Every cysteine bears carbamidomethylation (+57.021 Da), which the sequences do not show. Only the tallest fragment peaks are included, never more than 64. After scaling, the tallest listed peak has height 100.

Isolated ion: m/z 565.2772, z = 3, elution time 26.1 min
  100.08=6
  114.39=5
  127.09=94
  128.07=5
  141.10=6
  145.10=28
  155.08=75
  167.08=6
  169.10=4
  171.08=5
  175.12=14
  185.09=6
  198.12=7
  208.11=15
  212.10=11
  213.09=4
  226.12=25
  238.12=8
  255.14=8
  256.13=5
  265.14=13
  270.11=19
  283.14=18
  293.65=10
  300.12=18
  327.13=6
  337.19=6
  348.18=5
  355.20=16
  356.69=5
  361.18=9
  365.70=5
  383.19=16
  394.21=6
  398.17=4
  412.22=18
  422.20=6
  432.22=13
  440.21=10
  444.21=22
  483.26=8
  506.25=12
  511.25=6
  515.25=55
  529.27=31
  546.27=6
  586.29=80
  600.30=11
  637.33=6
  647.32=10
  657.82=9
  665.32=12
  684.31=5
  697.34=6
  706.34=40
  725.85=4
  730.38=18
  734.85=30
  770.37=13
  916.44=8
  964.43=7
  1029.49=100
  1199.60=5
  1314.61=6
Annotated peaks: none
Likeliest peptide: none found
Observed mass: 1692.810 Da

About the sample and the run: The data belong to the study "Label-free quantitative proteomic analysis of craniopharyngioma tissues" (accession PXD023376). Organism: Homo sapiens. Cleaved with trypsin. Spectra were recorded on Q Exactive Plus using HCD fragmentation.